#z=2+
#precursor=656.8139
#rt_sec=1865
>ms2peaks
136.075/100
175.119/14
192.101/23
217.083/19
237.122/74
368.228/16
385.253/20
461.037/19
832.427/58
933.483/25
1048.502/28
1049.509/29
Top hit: YTDTSCSVAPLR, probability 0.90
Theoretical neutral mass: 1311.6129 Da
Bonds covered: 5 of 11
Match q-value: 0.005
Protein match: Ubiquitin-like modifier-activating enzyme ATG7 (LOC108704011, A0A8J1MYJ6)
Measured neutral mass: 1311.613 Da
Assignments: immonium Y (136.075), y1 (175.119), a2 (237.122), y3-NH3 (368.228), y3 (385.253), y8 (832.427), y9 (933.483), y10 (1048.502), y10+i (1049.509)

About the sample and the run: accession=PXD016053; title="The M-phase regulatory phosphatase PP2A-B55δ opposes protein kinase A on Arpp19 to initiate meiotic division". The sample material stems from Xenopus laevis. Protein cleavage by trypsin. The mass spectrometer was Q Exactive Plus.